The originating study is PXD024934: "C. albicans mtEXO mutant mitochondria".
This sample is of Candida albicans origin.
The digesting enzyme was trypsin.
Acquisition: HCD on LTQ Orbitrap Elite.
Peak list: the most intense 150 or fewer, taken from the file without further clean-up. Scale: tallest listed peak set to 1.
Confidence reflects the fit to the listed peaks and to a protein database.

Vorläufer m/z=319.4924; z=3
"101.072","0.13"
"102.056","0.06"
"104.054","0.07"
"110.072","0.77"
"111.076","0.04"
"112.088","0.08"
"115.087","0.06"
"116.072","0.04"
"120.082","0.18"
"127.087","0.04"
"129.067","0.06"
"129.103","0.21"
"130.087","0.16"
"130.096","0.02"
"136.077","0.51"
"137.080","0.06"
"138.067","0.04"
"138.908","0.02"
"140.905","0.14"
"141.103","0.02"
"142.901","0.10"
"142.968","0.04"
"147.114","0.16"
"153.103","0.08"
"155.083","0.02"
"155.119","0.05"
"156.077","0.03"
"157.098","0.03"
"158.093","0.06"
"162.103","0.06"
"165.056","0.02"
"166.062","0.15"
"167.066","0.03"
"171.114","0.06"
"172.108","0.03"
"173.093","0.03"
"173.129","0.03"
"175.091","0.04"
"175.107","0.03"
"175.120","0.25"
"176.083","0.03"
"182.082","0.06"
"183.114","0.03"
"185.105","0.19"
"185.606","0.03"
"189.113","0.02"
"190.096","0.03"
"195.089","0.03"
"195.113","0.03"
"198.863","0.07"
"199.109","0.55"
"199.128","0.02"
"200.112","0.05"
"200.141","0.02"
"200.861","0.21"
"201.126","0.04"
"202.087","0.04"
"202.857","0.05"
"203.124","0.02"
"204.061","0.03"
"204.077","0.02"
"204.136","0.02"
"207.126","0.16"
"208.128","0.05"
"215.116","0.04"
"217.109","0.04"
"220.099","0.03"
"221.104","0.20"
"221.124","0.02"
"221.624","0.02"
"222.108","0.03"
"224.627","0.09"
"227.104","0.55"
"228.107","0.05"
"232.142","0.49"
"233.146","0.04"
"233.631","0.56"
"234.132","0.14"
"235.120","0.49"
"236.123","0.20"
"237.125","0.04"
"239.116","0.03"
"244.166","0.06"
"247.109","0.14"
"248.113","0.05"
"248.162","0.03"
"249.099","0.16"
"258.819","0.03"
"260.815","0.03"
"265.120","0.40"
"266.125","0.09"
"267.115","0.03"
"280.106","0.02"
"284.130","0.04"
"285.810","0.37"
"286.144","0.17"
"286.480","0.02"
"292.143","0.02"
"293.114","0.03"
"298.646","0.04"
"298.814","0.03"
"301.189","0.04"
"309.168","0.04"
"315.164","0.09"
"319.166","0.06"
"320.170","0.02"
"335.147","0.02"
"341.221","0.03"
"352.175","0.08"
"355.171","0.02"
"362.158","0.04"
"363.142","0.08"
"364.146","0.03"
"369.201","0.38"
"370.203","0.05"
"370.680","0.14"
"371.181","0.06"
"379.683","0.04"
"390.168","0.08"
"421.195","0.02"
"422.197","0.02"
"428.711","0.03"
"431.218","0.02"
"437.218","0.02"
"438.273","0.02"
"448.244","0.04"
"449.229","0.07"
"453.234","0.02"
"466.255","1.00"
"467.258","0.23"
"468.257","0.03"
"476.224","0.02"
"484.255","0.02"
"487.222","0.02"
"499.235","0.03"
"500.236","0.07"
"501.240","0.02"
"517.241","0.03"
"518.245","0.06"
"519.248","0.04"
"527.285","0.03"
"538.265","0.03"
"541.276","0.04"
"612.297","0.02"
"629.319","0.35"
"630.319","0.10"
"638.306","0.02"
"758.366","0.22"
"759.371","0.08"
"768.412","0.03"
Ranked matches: {"TPEYPHGR": 0.99}
Modifications: none | Error: +4.4 ppm | Matched intensity: 66% | Bond coverage: 7 of 7 | Organism: Candida albicans | Neutral mass: 955.455 Da | Residues the ladder does not order: none
Ions assigned: [(175.12, "y1"), (232.14, "y2"), (369.20, "y3"), (185.11, "y3++"), (466.26, "y4"), (233.63, "y4++"), (629.32, "y5"), (315.16, "y5++"), (758.37, "y6"), (379.68, "y6++"), (285.81, "y7+++"), (199.11, "b2"), (158.09, "y1-NH3"), (215.12, "y2-NH3"), (352.18, "y3-NH3"), (448.24, "y4-H2O"), (449.23, "y4-NH3"), (612.30, "y5-NH3"), (370.68, "y6-H2O++"), (171.11, "a2"), (195.09, "internal HG"), (207.13, "internal PH-CO"), (227.10, "internal PE"), (235.12, "internal PH"), (265.12, "internal EY-CO"), (292.14, "internal PHG"), (293.11, "internal EY"), (390.17, "internal PEY"), (487.22, "internal PEYP"), (102.06, "imm(E)"), (110.07, "imm(H)"), (112.09, "imm(R-NH3)"), (136.08, "imm(Y)"), (111.08, "imm(H) M+1"), (137.08, "imm(Y) M+1"), (185.61, "y3++ M+1"), (200.11, "b2 M+1"), (208.13, "internal PH-CO M+1"), (228.11, "internal PE M+1"), (233.15, "y2 M+1"), (234.13, "y4++ M+1"), (236.12, "internal PH M+1"), (237.13, "internal PH M+2"), (266.13, "internal EY-CO M+1"), (286.14, "y7+++ M+1"), (286.48, "y7+++ M+2"), (370.20, "y3 M+1"), (371.18, "y6-H2O++ M+1"), (467.26, "y4 M+1"), (468.26, "y4 M+2"), (630.32, "y5 M+1"), (759.37, "y6 M+1")]